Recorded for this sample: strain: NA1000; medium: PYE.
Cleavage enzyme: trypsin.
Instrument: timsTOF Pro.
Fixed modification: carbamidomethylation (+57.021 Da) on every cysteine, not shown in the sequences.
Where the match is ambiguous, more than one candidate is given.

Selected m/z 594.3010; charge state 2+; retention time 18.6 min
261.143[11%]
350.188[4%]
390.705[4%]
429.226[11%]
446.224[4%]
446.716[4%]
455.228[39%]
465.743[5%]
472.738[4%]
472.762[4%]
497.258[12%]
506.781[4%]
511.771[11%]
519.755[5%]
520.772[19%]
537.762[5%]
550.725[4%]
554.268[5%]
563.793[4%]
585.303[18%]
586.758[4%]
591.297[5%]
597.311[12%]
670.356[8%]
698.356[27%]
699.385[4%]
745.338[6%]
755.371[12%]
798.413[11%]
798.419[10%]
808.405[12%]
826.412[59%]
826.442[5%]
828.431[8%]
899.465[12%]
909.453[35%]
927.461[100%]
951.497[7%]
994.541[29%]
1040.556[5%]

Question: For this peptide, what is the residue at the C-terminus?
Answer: It is glutamate (E).

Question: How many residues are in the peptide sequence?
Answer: A total of 12 residues.

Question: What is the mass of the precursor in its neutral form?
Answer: Result 1186.587 Da; calc: (m/z − 1.00728) × 2.

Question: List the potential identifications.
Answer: TGRNPATGATIE
Confidence: 99%

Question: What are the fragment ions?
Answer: 261.143 is y2 | 591.297 is y6 | 429.226 is b4 | 597.311 is b6 | 698.356 is b7 | 755.371 is b8 | 826.412 is b9 | 927.461 is b10 | 1040.556 is b11 | 520.772 is b11++ | 808.405 is b9-H2O | 909.453 is b10-H2O | 455.228 is b10-H2O++ | 511.771 is b11-H2O++ | 670.356 is a7 | 798.419 is a9 | 899.465 is a10 | 585.303 is parent-H2O++

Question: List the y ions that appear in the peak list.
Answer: y2 and y6.

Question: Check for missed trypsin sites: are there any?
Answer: 1 found, after R3.

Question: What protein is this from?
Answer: DNA-binding protein HU (CCNA_02416, A0A0H3CAE3), residues 60 to 71.

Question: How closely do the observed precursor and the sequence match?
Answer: The theoretical value, m/z 594.3044, yields a relative error of -5.7 ppm.